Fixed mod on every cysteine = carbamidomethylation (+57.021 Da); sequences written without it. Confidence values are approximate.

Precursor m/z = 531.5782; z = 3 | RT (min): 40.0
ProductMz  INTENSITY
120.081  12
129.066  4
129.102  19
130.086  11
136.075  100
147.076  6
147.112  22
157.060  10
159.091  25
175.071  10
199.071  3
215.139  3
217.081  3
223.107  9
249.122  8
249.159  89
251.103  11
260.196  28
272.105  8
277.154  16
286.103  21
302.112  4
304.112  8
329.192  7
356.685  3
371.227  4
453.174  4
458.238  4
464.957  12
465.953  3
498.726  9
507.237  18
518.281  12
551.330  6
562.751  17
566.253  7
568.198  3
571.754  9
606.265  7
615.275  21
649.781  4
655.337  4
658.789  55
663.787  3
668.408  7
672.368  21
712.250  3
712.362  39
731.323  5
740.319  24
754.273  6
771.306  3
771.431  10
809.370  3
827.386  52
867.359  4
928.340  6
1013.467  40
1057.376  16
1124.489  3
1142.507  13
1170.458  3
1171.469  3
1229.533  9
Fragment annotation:
129.102: y1-H2O
130.086: y1-NH3
136.075: imm(Y)
147.076: internal-SS-CO
147.112: y1
157.060: internal-SS-H2O
159.091: imm(W)
175.071: internal-SS
199.071: internal-SE-H2O
217.081: internal-SE
223.107: internal-YS-CO
249.159: a2
251.103: internal-YS
260.196: y2
277.154: b2
286.103: internal-SSE-H2O
302.112: internal-WD
304.112: internal-SSE
356.685: y6 2+
371.227: y3-H2O
453.174: internal-GHEE
498.726: y8-NH3 2+
507.237: y8 2+
518.281: y4
562.751: y9-H2O 2+
571.754: y9 2+
606.265: y10-H2O 2+
615.275: y10 2+
649.781: y11-H2O 2+
655.337: y5
658.789: y11 2+
712.362: y6
731.323: y12-H2O 2+
740.319: y12 2+
809.370: y7-H2O
827.386: y7
1013.467: y8
1124.489: y9-H2O
1142.507: y9
1229.533: y10
Leading candidate: IYSSEWDGHEELK
Match confidence: secure, 99%
Competing matches: -
Modified residues: none; Calculated monoisotopic mass: 1591.7155 Da; Intensity explained: 82%; Bonds covered: 11 of 12; Protein's organism: Homo sapiens

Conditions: The sample material stems from Homo sapiens. Fragmented by HCD.